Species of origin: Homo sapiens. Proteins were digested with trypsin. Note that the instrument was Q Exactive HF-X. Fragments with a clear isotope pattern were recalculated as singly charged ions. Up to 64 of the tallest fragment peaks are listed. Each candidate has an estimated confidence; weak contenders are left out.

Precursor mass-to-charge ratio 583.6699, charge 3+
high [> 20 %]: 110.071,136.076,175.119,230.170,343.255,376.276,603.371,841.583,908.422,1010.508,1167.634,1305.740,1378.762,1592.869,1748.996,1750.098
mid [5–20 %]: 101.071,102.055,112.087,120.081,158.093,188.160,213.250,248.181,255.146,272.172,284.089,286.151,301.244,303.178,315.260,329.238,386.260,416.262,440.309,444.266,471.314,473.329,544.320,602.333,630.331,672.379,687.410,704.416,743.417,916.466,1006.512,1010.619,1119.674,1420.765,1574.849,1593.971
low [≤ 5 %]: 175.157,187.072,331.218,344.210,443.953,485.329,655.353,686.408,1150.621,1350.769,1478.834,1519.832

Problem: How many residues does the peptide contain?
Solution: Length: 11 residues.

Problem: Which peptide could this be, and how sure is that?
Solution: (tmt)-VDGEYDLK(tmt)VPR [near certain]

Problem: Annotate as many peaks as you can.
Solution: 102.055 [imm E] | 112.087 [imm R-NH3] | 136.076 [imm Y] | 158.093 [y1-NH3] | 175.119 [y1] | 230.170 [intact tag] | 255.146 [y2-NH3] | 272.172 [y2] | 301.244 [a1] | 329.238 [b1] | 444.266 [b2] | 602.333 [a4] | 630.331 [b4] | 841.583 [y5] | 908.422 [b6] | 1119.674 [y7] | 1305.740 [y9] | 1350.769 [a8] | 1378.762 [b8] | 1420.765 [y10] | 1748.996 [p]

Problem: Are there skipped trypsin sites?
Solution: The sequence shows 1: after K8.

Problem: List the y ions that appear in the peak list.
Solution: y1, y2, y5, y7, y9 and y10.

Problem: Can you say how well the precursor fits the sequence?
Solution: The error is +0.3 ppm relative to the theoretical m/z of 583.6698.

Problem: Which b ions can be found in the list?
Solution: b1, b2, b4, b6 and b8.